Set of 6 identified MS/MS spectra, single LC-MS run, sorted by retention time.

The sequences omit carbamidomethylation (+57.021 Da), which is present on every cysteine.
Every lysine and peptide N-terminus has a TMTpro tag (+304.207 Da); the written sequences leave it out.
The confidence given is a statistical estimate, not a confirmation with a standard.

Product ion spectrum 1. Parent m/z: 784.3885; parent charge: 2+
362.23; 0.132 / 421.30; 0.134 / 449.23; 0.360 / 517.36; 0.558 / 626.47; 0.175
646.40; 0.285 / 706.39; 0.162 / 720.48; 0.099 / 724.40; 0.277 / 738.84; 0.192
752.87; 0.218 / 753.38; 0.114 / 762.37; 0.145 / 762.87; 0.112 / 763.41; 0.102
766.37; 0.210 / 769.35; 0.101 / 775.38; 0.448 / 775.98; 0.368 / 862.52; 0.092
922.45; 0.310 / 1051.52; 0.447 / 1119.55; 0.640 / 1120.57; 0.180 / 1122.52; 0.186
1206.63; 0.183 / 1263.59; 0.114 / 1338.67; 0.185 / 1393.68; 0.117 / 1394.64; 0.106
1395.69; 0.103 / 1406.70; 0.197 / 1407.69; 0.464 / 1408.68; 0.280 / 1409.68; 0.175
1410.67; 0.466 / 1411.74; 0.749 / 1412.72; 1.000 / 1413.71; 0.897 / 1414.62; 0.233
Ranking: {"GSPCSEEAGTLR": 0.99}
Fragment assignments: 517.36 y5; 646.40 y6 +E; 862.52 y8 +SE; 1119.55 y10 +PC; 1206.63 y11 +S; 362.23 b1 +G; 449.23 b2 +S; 706.39 b4 +PC; 922.45 b6 +SE; 1051.52 b7 +E; 1122.52 b8 +A; 1393.68 b11 +GTL; 421.30 a2; 1120.57 y10 iso1; 1394.64 b11 iso1

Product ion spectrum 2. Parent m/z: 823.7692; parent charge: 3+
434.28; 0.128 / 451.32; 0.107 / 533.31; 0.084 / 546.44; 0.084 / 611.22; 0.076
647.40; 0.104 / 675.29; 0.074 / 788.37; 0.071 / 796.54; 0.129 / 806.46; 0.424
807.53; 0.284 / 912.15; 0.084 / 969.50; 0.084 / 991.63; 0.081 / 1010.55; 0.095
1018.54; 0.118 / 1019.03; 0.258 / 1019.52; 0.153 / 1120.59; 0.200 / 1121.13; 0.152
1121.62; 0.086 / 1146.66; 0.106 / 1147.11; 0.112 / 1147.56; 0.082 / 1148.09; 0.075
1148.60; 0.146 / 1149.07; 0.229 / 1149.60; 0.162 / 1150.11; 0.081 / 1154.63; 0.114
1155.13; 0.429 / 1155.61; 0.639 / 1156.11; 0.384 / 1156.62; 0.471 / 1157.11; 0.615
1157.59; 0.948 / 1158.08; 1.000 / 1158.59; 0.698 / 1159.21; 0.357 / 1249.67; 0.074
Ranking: {"EVNSQEEEEEELLRK": 0.90}
Fragment assignments: 451.32 y1 +K; 546.44 y6++; 611.22 y7++ +E; 675.29 y8++ +E; 912.15 y12++; 1018.54 y14++ +VN; 434.28 b1 +E; 533.31 b2 +V; 647.40 b3 +N; 991.63 b6 +SQE; 1120.59 b7 +E; 1249.67 b8 +E

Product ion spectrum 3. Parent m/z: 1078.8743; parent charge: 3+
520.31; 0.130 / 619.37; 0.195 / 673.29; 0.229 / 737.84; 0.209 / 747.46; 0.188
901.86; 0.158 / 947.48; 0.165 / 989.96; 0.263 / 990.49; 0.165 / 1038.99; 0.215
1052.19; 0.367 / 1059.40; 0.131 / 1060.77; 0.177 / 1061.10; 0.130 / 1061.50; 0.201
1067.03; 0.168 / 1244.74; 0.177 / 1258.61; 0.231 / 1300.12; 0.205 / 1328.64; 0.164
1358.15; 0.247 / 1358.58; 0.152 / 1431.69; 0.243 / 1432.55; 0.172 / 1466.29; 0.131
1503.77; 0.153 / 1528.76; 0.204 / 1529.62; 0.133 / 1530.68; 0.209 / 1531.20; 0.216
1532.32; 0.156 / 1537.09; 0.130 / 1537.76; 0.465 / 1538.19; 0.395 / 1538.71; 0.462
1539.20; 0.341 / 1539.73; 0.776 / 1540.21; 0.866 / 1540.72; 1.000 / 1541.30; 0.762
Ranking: {"SQVQSLEQEVAQEEGTSQALREEAQR": 0.90}
Fragment assignments: 673.29 y12++; 737.84 y13++ +E; 901.86 y16++ +AQE; 1244.74 y22++; 520.31 b2 +SQ; 619.37 b3 +V; 747.46 b4 +Q; 947.48 b6 +SL; 1503.77 b11; 1431.69 b23++; 1531.20 b25++ +AQ; 1328.64 y12-NH3

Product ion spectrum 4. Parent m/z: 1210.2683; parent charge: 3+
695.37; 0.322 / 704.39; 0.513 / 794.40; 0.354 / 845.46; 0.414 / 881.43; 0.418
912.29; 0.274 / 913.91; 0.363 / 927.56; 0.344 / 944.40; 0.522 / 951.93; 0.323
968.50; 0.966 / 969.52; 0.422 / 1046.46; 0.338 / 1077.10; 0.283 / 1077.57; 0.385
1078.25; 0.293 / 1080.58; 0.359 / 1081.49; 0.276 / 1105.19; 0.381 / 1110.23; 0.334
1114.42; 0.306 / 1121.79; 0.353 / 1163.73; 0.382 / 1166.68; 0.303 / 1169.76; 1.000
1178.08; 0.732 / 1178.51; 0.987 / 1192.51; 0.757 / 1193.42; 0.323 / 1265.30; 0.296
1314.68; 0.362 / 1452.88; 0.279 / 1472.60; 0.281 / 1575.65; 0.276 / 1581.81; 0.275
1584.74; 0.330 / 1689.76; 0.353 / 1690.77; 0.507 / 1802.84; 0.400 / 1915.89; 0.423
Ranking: {"SQALGNQNSENEILLEGDDDTLSSVDEK": 0.90}
Fragment assignments: 695.37 y3 +DEK; 794.40 y4 +V; 881.43 y5 +S; 968.50 y6 +S; 1584.74 y12; 913.91 y14++ +LE; 704.39 b4; 1689.76 b13; 1802.84 b14 +L; 1915.89 b15 +L; 1166.68 b19++; 969.52 y6 iso1

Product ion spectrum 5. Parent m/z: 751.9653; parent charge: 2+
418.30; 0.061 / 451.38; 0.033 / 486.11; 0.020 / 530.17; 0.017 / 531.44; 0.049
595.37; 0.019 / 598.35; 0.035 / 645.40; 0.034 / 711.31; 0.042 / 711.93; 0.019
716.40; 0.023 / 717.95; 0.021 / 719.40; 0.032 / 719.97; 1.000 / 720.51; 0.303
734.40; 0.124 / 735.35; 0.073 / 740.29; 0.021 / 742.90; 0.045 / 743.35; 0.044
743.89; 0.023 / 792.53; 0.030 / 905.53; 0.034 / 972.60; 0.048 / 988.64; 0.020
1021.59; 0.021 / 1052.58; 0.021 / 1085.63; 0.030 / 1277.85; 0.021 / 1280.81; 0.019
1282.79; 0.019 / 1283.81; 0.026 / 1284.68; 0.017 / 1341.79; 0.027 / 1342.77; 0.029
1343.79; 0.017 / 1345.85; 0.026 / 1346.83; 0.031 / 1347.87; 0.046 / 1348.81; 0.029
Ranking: {"LLNFLM(+15.99)K": 0.90}
Fragment assignments: 451.38 y1 +K; 598.35 y2 +M(+15.99); 711.31 y3 +L; 972.60 y5 +NF; 1085.63 y6 +L; 418.30 b1 +L; 531.44 b2 +L; 645.40 b3 +N; 792.53 b4 +F; 905.53 b5 +L; 1052.58 b6 +M(+15.99); 742.90 prec-H2O++

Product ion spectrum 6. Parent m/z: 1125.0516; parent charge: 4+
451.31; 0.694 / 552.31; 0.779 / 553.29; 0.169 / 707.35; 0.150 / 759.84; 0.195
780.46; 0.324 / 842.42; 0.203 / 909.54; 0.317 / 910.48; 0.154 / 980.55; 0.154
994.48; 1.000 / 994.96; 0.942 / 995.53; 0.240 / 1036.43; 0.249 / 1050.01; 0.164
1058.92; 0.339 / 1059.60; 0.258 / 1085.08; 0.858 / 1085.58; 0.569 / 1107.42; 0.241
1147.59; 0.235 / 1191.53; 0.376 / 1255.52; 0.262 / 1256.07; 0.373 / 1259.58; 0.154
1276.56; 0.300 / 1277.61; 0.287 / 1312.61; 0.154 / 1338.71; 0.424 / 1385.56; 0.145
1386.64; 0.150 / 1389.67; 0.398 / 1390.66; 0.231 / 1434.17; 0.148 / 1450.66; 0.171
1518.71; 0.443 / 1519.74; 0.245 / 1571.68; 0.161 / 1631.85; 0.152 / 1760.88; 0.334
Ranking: {"EVSSPDDLELELENLEINDDTLELEGGDEAEDLTK": 0.90}
Fragment assignments: 451.31 y1 +K; 552.31 y2 +T; 780.46 y4 +DL; 909.54 y5 +E; 980.55 y6 +A; 1338.71 y10; 1191.53 y19++; 1256.07 y20++ +E; 1312.61 y21++ +L; 1434.17 y23++ +EN; 707.35 b4; 1147.59 b8; 1276.56 b9 +E; 1389.67 b10 +L; 1518.71 b11 +E; 759.84 b11++; 1631.85 b12 +L; 1760.88 b13 +E; 994.48 b15++ +NL; 1259.58 b9-NH3; 1385.56 b22-H2O++; 1450.66 y11-NH3 or b23-H2O++; 553.29 y2 iso1; 910.48 y5 iso1; 1277.61 b9 iso1; 1390.66 b10 iso1; 1519.74 b11 iso1

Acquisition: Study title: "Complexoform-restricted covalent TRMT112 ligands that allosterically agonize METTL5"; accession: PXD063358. The specimen is from Homo sapiens. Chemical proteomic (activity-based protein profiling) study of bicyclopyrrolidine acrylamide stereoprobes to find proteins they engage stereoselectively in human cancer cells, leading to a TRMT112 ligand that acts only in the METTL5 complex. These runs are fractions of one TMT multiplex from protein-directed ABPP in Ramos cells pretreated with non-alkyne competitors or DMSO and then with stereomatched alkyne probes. Ramos cells treated with competitors (50 µM, 3 h) then alkyne probes (10 µM, 1 h); lysate click-conjugated to biotin-azide, streptavidin-enriched, on-bead trypsin digest, TMT labelled, fractionated; C18 nanoLC, Orbitrap MS3-based TMT quantification. Conditions of this sample: strain: Ramos; material: cells; extract: streptavidin enrichment of probe-labelled proteins (protein-directed ABPP); method: TMT multiplex, MS3, Orbitrap; multiplexed conditions: DMSO or competitors FWG-1A, FWG-1B, FWG-2A, FWG-2B (50 µM, 3 h) followed by alkyne probes FWG-3A, FWG-3B, FWG-4A, FWG-4B (10 µM, 1 h); fraction: 03. Digestion protease: trypsin. Fragmentation = CID. Fragment m/z values are accurate only to about 0.5.